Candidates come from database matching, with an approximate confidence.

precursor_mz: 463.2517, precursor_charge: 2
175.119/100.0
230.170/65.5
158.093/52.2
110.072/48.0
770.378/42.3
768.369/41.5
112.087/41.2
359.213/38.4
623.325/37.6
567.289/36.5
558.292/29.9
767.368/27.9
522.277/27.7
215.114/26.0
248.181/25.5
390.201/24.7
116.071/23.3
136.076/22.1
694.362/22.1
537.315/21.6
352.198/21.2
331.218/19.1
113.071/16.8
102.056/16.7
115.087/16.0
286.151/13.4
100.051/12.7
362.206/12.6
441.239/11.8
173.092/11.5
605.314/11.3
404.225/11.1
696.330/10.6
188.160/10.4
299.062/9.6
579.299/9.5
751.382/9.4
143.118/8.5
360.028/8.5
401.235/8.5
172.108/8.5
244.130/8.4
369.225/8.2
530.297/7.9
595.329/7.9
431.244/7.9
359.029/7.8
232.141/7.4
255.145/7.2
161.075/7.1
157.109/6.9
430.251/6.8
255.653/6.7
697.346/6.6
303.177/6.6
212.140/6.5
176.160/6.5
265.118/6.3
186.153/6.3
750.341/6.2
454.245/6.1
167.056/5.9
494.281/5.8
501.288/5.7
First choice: no confident match
Observed mass: 924.489 Da

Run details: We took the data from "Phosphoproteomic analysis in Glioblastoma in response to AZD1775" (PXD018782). This sample is of Homo sapiens origin. Proteins were digested with trypsin. Fragmentation was done with HCD.